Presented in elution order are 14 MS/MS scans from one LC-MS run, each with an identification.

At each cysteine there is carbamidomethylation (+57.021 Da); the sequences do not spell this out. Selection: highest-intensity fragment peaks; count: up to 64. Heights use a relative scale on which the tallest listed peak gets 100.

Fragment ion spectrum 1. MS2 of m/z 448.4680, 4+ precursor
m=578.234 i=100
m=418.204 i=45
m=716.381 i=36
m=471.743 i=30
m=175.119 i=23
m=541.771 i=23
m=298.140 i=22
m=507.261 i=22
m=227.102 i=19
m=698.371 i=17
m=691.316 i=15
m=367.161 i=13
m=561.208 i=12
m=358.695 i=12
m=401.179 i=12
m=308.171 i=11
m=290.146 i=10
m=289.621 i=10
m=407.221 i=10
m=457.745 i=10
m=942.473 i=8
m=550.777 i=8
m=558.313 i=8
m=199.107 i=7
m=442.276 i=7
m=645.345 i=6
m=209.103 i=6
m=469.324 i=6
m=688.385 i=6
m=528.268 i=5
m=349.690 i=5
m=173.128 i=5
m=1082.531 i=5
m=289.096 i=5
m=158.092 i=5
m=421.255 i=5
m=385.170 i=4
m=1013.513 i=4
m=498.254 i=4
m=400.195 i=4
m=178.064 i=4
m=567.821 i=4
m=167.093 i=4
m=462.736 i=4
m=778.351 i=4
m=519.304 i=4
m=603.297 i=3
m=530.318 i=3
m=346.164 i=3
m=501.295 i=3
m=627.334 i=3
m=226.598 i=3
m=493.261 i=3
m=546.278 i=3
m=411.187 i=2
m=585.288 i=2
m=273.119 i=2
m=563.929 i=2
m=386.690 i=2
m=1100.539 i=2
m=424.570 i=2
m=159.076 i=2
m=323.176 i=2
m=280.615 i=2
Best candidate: LGHIHSAPEASLCQDR (fairly high)
Modified residues: only the fixed ones | Monoisotopic mass: 1789.8530 Da | Precursor error: -5.6 ppm | Stretches of unproven order: L1-H3
Fragment annotation:
ion	m/z
y1	175.119
y2	290.146
y3	418.204
y4	578.234
y4 2+	289.621
y5	691.316
y5 2+	346.164
y6	778.351
b3	308.171
b4	421.255
b5	558.313
b6	645.345
b6 2+	323.176
b7	716.381
b7 2+	358.695
b8 2+	407.221
b9	942.473
b9 2+	471.743
b10	1013.513
b10 2+	507.261
b11	1100.539
b11 2+	550.777
y1-NH3	158.092
y2-NH3	273.119
y3-H2O	400.195
y3-NH3	401.179
y4-NH3	561.208
y4-H2O 2+	280.615
b6-H2O	627.334
b7-H2O	698.371
b7-H2O 2+	349.690
b9-H2O 2+	462.736
b10-H2O 2+	498.254
b11-H2O	1082.531
b11-H2O 2+	541.771
a5	530.318
a7	688.385
int SA	159.076
int PE-CO	199.107
int PE	227.102
int CQ	289.096
int APE	298.140
int SAPE	385.170

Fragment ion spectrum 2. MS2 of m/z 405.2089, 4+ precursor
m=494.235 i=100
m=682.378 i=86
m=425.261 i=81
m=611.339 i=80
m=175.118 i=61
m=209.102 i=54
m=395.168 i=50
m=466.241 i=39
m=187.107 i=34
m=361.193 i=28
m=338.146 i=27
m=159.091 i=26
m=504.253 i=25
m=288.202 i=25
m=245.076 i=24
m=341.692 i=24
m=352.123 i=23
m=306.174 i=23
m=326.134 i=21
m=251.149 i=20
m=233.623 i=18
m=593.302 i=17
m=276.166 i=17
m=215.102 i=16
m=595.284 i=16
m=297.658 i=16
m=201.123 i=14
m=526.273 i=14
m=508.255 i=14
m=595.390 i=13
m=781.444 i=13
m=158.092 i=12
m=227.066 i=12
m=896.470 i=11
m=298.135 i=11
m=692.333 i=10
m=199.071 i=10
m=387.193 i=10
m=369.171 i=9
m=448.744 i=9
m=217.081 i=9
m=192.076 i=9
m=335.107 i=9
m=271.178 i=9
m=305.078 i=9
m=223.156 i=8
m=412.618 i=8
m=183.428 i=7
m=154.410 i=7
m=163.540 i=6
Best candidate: AHEGVVEDVAWHLR (high)
Modified residues: none | Monoisotopic mass: 1616.8059 Da | Precursor error: +0.3 ppm | Stretches of unproven order: A1-H2
Fragment annotation:
ion	m/z
y1	175.118
y2	288.202
y3	425.261
y4	611.339
y4 2+	306.174
y5	682.378
y5 2+	341.692
y6	781.444
y7	896.470
y7 2+	448.744
b2	209.102
b3	338.146
b4	395.168
b5	494.235
b6	593.302
y1-NH3	158.092
y2-NH3	271.178
y4-NH3 2+	297.658
y8-H2O 2+	504.253
a5	466.241
int DV-CO	187.107
int DV	215.102
int ED-CO	217.081
int HL-CO	223.156
int ED-H2O	227.066
int ED	245.076
int HL	251.149
imm. W	159.091

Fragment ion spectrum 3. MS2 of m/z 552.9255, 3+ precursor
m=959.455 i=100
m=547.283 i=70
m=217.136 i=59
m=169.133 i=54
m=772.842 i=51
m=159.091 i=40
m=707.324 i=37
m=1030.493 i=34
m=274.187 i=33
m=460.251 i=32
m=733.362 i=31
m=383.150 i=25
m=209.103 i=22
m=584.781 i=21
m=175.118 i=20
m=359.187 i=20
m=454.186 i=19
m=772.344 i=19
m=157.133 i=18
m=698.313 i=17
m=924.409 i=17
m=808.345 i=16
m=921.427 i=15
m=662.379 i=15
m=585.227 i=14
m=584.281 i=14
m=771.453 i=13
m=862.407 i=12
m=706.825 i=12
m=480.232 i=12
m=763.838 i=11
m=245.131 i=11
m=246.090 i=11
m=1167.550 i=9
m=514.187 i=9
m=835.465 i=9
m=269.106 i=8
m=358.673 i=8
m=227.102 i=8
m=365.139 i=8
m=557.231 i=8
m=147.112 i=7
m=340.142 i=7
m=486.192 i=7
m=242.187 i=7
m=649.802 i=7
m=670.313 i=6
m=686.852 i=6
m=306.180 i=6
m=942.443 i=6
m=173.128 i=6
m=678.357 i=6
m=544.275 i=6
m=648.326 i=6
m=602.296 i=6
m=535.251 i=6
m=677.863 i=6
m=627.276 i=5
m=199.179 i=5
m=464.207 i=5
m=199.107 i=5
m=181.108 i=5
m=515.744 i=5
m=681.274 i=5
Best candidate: IMNMHAPEWSGEVR (high)
Modified residues: none | Monoisotopic mass: 1655.7548 Da | Precursor error: -0.1 ppm | Stretches of unproven order: G11-E12
Fragment annotation:
ion	m/z
y1	175.118
y2	274.187
y4	460.251
y5	547.283
y6	733.362
y7	862.407
y8	959.455
y8 2+	480.232
y9	1030.493
y9 2+	515.744
y10	1167.550
y10 2+	584.281
y11 2+	649.802
y12 2+	706.825
y13 2+	772.344
b2	245.131
b5	627.276
b6	698.313
b8	924.409
y6-NH3 2+	358.673
y8-NH3	942.443
y13-NH3 2+	763.838
b6-NH3	681.274
b8-NH3 2+	454.186
a2	217.136
a6	670.313
int HA-CO	181.108
int PE-CO	199.107
int HA	209.103
int PE	227.102
int MN	246.090
int MH	269.106
int MHA	340.142
int NMH	383.150
int MNMH	514.187
int PEWSG	557.231
imm. W	159.091

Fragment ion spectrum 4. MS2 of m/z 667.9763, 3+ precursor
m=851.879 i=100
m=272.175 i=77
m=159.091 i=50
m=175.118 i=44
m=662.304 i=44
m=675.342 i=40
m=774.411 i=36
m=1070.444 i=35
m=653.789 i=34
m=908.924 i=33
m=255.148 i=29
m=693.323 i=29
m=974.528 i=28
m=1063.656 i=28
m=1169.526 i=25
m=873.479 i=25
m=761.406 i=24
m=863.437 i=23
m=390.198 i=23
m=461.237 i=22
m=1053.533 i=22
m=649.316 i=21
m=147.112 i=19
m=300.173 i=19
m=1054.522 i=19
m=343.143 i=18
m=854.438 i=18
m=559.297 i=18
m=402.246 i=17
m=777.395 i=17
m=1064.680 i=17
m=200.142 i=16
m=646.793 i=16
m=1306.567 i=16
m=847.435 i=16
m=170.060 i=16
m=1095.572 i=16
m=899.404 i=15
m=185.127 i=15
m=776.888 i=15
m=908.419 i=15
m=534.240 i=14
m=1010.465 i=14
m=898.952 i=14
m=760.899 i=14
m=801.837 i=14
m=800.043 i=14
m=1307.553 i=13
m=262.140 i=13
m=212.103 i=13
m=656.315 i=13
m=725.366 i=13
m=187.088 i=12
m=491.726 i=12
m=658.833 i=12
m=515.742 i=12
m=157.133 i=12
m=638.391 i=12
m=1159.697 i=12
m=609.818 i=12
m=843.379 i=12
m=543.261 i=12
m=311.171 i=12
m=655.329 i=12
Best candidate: WLTASHHVDFDTMAGADK (high)
Modified residues: none | Monoisotopic mass: 2000.9051 Da | Precursor error: +1.0 ppm | Stretches of unproven order: T3-H6, D9-D11, T12-M13, G15-A16
Fragment annotation:
ion	m/z
y1	147.112
y2	262.140
y4	390.198
y5	461.237
y7	693.323
y10	1070.444
y11	1169.526
y12	1306.567
y12 2+	653.789
y16 2+	851.879
y17 2+	908.419
b2	300.173
y4-NH3 2+	187.088
y17-H2O 2+	899.404
a2	272.175
prec-NH3 3+	662.304
imm. W	159.091

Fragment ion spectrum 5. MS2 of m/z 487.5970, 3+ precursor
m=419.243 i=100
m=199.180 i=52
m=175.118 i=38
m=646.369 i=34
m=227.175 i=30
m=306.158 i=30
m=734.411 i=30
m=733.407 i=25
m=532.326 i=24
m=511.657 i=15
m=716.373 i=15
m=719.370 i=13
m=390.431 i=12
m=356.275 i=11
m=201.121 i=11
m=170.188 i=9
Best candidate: ILLDDGTSNILMR (high)
Modified residues: none | Monoisotopic mass: 1459.7705 Da | Precursor error: -0.9 ppm | Stretches of unproven order: L3-T7
Fragment annotation:
ion	m/z
y1	175.118
y2	306.158
y3	419.243
y4	532.326
y5	646.369
y6	733.407
b2	227.175
y6-NH3	716.373
a2	199.180

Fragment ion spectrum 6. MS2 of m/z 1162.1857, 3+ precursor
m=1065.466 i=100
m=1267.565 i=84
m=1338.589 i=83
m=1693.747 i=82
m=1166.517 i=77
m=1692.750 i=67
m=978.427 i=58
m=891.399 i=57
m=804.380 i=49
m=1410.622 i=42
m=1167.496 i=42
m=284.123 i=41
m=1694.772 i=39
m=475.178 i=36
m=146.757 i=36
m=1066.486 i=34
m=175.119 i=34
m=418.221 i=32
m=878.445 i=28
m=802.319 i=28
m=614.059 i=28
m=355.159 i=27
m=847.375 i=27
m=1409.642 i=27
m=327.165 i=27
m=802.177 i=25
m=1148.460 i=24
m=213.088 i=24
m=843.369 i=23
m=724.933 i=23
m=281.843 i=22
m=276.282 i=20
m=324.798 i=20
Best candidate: NTSDGISSVTINTNDCLPDAAATTSSSGNQSGWR (fairly high)
Modified residues: only the fixed ones | Monoisotopic mass: 3483.5444 Da | Precursor error: -2.6 ppm | Stretches of unproven order: N1-G5, I6-L17, P18-A20, G28-S31, G32-W33
Fragment annotation:
ion	m/z
y1	175.119
y3	418.221
y7	804.380
y8	891.399
y9	978.427
y10	1065.466
y11	1166.517
y12	1267.565
y13	1338.589
y14	1409.642
y17	1692.750
b5	475.178
b9-H2O	843.369
int PD	213.088
int PDA	284.123
int PDAA	355.159
y17 isotope	1693.747

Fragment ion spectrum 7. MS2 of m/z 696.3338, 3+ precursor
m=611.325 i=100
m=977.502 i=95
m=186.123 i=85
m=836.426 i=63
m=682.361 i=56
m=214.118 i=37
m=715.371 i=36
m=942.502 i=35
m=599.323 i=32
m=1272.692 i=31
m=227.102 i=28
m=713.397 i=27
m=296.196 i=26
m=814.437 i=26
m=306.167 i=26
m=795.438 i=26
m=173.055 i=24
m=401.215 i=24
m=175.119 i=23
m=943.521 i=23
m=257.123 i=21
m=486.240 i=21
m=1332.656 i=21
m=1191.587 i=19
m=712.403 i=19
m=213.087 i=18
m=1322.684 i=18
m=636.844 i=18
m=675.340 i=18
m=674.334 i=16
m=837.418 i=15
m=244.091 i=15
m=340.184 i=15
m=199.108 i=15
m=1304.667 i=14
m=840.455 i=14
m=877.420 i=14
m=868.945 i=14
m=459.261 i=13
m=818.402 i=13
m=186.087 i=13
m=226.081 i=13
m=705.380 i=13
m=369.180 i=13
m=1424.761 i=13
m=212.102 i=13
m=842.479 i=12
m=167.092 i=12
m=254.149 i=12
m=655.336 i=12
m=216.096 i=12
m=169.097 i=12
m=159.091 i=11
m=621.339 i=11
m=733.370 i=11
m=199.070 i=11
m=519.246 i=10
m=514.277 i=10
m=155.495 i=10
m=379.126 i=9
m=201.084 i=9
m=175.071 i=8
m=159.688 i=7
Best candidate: GDENPEIGGFEFLAPTTHR (high)
Modified residues: none | Monoisotopic mass: 2085.9756 Da | Precursor error: +1.9 ppm | Stretches of unproven order: G1-D2, E3-N4, P5-I7, G8-E11, T16-H18
Fragment annotation:
ion	m/z
y1	175.119
y4	514.277
y5	611.325
y5 2+	306.167
y6	682.361
y7	795.438
y8	942.502
y12	1332.656
y15 2+	836.426
b2	173.055
int PEI	340.184

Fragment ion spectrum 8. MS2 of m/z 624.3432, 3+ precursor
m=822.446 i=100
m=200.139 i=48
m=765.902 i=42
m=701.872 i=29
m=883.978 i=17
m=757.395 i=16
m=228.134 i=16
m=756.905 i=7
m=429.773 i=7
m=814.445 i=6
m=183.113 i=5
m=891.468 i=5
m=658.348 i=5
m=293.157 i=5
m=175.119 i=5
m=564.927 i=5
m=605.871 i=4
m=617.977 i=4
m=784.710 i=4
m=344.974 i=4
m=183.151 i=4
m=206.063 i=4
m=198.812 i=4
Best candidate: NILQSNVEDRFPAVLR (fairly high)
Modified residues: none | Monoisotopic mass: 1870.0061 Da | Precursor error: +0.9 ppm | Stretches of unproven order: N1-I2, N6-D9, R10-L15
Fragment annotation:
ion	m/z
y1	175.119
y7 2+	429.773
y11 2+	658.348
y12 2+	701.872
y13 2+	765.902
y14 2+	822.446
b2	228.134
y13-H2O 2+	756.905
y13-NH3 2+	757.395
a2	200.139

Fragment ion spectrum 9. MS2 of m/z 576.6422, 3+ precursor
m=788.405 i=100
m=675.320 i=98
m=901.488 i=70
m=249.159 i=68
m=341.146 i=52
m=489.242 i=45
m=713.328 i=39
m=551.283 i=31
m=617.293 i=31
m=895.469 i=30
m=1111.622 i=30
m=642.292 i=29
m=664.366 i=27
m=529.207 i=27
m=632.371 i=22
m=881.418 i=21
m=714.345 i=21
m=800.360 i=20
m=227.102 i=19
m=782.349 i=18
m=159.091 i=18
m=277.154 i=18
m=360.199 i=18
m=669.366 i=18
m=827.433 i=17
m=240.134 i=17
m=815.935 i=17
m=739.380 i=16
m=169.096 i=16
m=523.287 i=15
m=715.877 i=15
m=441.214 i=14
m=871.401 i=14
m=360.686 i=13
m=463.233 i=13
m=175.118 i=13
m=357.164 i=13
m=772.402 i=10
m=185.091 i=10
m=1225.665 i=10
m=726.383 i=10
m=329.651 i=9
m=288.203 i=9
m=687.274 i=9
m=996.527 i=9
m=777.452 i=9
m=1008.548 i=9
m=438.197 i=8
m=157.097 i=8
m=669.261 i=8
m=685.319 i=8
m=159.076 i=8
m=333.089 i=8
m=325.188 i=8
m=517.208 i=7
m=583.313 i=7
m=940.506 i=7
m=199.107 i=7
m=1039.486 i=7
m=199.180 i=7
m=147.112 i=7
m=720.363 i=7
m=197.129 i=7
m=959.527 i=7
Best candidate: LYPENPLIIWENAR (high)
Modified residues: none | Monoisotopic mass: 1726.9043 Da | Precursor error: +0.3 ppm | Stretches of unproven order: L1-Y2, P3-E4, N12-A13
Fragment annotation:
ion	m/z
y1	175.118
y3	360.199
y4	489.242
y5	675.320
y6	788.405
y7	901.488
y9	1111.622
y10	1225.665
y12 2+	726.383
b2	277.154
b5	617.293
b6	714.345
b7	827.433
b8	940.506
y5-NH3 2+	329.651
a2	249.159
int PE-CO	199.107
int PE	227.102
int NPL	325.188
int PEN	341.146
int PENP	438.197
int PENPL	551.283
int PENPLI	664.366
imm. W	159.091

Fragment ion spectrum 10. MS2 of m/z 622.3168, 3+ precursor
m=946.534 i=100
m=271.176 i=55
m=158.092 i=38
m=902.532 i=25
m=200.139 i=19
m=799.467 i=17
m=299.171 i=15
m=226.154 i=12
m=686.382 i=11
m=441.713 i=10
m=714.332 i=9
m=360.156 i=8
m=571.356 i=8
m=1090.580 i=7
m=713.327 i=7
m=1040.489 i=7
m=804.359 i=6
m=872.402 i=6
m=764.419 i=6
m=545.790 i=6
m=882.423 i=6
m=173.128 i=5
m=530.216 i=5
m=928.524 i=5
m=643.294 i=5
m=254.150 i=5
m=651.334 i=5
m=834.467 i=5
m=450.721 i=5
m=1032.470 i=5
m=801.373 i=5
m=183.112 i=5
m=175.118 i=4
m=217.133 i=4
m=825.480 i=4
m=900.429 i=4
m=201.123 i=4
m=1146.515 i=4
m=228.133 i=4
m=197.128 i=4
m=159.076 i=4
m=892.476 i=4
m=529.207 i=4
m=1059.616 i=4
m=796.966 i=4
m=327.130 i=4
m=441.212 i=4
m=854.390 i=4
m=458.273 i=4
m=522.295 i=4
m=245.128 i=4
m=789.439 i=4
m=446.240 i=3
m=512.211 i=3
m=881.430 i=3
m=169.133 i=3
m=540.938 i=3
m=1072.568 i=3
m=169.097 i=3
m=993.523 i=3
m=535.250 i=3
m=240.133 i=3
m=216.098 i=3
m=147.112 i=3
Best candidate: NLPFDSTPTQLEEVFK (fairly high)
Modified residues: none | Monoisotopic mass: 1863.9254 Da | Precursor error: +1.7 ppm | Stretches of unproven order: N1-L2, P3-T7, V14-F15
Fragment annotation:
ion	m/z
y1	147.112
y3 2+	197.128
y4	522.295
y5	651.334
y6	764.419
y7	892.476
y8	993.523
y9	1090.580
y9 2+	545.790
b2	228.133
b8	872.402
y9-H2O	1072.568
b8-H2O	854.390
a2	200.139

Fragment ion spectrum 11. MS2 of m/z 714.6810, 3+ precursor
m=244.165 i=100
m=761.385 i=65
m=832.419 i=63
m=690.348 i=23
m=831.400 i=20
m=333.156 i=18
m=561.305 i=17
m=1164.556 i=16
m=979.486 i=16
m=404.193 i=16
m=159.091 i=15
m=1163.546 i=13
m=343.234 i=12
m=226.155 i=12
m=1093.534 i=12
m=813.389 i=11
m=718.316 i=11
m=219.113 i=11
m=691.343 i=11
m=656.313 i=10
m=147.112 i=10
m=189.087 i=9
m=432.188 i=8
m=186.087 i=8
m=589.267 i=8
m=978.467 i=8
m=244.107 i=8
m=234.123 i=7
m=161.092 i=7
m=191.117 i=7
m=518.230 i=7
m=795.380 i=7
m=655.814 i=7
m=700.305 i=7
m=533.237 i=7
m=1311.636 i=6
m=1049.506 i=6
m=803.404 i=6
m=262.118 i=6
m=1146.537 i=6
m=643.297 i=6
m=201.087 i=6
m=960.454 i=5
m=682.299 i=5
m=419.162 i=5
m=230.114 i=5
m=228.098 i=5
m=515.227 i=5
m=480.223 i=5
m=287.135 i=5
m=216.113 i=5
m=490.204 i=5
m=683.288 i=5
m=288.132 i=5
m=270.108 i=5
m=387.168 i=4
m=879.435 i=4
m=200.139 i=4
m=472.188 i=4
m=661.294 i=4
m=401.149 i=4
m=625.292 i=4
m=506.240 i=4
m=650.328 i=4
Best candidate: STGWTQGIFANFAAESMVPK (high)
Modified residues: none | Monoisotopic mass: 2141.0252 Da | Precursor error: -1.9 ppm | Stretches of unproven order: S1-T2, G3-W4, S16-M17
Fragment annotation:
ion	m/z
y1	147.112
y2	244.165
y3	343.234
y5	561.305
y6	690.348
y7	761.385
y8	832.419
y9	979.486
y10	1093.534
y12	1311.636
b2	189.087
b4	432.188
b5	533.237
b6	661.294
b7	718.316
b8	831.400
b9	978.467
b10	1049.506
b11	1163.546
y2-H2O	226.155
b3-H2O	228.098
b5-H2O	515.227
b7-H2O	700.305
b8-H2O	813.389
b9-H2O	960.454
a2	161.092
a4	404.193
a8	803.404
int QG	186.087
int FA-CO	191.117
int AE	201.087
int GW-CO	216.113
int FA	219.113
int TQ	230.114
int NF-CO	234.123
int GW	244.107
int NF	262.118
int TQG	287.135
int WT	288.132
int FAN	333.156
int AESM	419.162
int FANF	480.223
imm. W	159.091
b11 isotope	1164.556

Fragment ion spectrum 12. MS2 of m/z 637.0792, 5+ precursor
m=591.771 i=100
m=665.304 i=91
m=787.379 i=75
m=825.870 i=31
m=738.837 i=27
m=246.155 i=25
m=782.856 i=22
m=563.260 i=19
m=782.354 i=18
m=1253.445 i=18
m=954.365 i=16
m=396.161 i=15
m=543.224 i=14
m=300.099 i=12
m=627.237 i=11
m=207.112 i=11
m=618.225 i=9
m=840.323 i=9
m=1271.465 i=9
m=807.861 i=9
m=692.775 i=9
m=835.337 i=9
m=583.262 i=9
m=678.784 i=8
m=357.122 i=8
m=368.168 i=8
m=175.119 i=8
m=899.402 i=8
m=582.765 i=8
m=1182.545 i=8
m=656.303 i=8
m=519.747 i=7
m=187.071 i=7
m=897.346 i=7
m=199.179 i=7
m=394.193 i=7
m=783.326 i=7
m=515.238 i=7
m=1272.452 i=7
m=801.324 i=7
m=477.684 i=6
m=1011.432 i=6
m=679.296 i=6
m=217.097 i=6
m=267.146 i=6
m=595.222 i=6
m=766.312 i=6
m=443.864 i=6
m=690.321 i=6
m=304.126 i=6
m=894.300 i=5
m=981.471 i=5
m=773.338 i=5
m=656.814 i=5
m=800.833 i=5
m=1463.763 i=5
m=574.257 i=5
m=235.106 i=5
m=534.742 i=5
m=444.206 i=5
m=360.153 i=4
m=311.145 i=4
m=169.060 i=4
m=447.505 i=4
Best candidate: EGMGGGGGGHDPFDIFSSFFGSGGHPFGSHSR (fairly high)
Modified residues: none | Monoisotopic mass: 3180.3533 Da | Precursor error: +2.0 ppm | Stretches of unproven order: E1-G2, M3-D14, G23-H25, F27-S31
Fragment annotation:
ion	m/z
y1	175.119
y6	690.321
y7	787.379
y7 2+	394.193
y10 2+	519.747
y11 2+	563.260
y12	1182.545
y12 2+	591.771
y13 2+	665.304
y14 2+	738.837
y15 2+	782.354
y16 2+	825.870
y17 2+	899.402
b2	187.071
b14	1271.465
b15 2+	692.775
b16 2+	766.312
y4-NH3 2+	235.106
y12-H2O 2+	582.765
y12-NH3 2+	583.262
y13-H2O 2+	656.303
b2-H2O	169.060
b3-H2O	300.099
b4-H2O	357.122
b14-H2O	1253.445
b14-H2O 2+	627.237
int DPF	360.153
y15 2+ isotope	782.856

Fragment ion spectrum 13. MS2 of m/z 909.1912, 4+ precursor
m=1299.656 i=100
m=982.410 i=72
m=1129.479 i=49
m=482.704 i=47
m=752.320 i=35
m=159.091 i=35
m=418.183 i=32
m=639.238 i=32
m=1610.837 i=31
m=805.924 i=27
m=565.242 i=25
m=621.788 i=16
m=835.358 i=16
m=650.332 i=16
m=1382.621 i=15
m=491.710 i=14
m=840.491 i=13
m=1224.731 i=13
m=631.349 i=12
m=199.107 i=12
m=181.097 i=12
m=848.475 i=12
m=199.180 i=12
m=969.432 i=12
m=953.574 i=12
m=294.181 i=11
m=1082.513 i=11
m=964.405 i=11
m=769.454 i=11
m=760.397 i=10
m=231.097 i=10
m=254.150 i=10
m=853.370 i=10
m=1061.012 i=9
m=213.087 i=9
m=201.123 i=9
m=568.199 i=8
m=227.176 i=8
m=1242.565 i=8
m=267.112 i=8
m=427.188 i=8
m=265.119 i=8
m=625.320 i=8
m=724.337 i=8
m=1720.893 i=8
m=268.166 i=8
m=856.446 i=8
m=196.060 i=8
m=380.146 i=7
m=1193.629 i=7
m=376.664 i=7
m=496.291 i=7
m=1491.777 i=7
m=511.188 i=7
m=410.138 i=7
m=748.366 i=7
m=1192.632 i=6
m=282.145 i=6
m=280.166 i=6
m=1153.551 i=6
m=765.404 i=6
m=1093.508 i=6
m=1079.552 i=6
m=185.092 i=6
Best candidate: HEDDAALTEFLASLMDYTPTIPDDLVEHYLAK (fairly high)
Modified residues: none | Monoisotopic mass: 3632.7232 Da | Precursor error: +3.4 ppm | Stretches of unproven order: H1-E2, D3-A5, A12-L14, M15-Y17, P19-I21, P22-V26, E27-K32
Fragment annotation:
ion	m/z
y6	760.397
y11	1299.656
y11 2+	650.332
y14	1610.837
y14 2+	805.924
y15 2+	856.446
y18 2+	1061.012
b2	267.112
b5	568.199
b6	639.238
b7	752.320
b7 2+	376.664
b8	853.370
b8 2+	427.188
b9	982.410
b9 2+	491.710
b10	1129.479
b10 2+	565.242
b11	1242.565
b11 2+	621.788
y2-NH3	201.123
b8-H2O	835.358
b8-H2O 2+	418.183
b9-H2O	964.405
b9-H2O 2+	482.704
b13-H2O	1382.621
int TP-H2O	181.097
int PD-CO	185.092
int TP	199.107
int PD	213.087
int TE	231.097
int YT	265.119
int DYT	380.146
int MDY	410.138
int MDYT	511.188

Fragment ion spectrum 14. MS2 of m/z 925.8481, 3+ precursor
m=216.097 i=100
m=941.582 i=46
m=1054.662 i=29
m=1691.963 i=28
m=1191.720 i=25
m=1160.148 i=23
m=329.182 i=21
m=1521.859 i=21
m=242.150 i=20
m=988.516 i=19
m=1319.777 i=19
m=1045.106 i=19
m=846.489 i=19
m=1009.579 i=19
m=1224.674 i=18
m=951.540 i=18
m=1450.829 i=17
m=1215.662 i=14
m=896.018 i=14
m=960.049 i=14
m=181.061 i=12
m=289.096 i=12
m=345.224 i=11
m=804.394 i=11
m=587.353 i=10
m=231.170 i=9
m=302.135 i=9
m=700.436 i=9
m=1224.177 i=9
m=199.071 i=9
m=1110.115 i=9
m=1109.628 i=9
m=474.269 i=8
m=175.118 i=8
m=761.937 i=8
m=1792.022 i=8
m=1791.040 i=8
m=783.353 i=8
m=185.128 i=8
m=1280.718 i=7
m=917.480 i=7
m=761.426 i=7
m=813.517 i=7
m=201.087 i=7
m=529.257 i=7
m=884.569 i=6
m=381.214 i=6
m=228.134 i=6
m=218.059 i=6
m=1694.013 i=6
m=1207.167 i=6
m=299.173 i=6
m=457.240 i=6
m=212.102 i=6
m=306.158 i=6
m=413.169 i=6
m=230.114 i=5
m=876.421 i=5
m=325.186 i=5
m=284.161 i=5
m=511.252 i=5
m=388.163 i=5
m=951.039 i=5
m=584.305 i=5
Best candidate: SQIQTEAVQVGLAMQHLGALLLELGR (high)
Modified residues: none | Monoisotopic mass: 2774.5113 Da | Precursor error: +4.0 ppm | Stretches of unproven order: S1-Q2, G11-L12, L24-G25
Fragment annotation:
ion	m/z
y1	175.118
y3	345.224
y4	474.269
y5	587.353
y6	700.436
y7	813.517
y8	884.569
y9	941.582
y10	1054.662
y11	1191.720
y12	1319.777
y13	1450.829
y14	1521.859
y14 2+	761.426
y16	1691.963
y16 2+	846.489
y17	1791.040
y17 2+	896.018
y18 2+	960.049
y19 2+	1009.579
y20 2+	1045.106
y21 2+	1109.628
y22 2+	1160.148
y23 2+	1224.177
y24 2+	1280.718
b2	216.097
b3	329.182
b4	457.240
y18-H2O 2+	951.039
y18-NH3 2+	951.540
y23-NH3 2+	1215.662
b2-NH3	199.071
b23-H2O 2+	1207.167
int LA	185.128
int EA	201.087
int QT-H2O	212.102
int VQ	228.134
int QT	230.114
int QI	242.150
int AVQ	299.173
int TEA	302.135
y23 2+ isotope	1224.674

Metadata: Species sampled: Arabidopsis thaliana. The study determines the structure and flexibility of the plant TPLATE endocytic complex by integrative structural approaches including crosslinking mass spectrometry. Purified TPLATE complex crosslinked with DSSO in solution, reduced, alkylated, Trypsin/LysC digested; nanoLC on 50 cm μPAC C18 column, Orbitrap Fusion Lumos data-dependent acquisition with stepped HCD. Proteolysis was carried out with trypsin.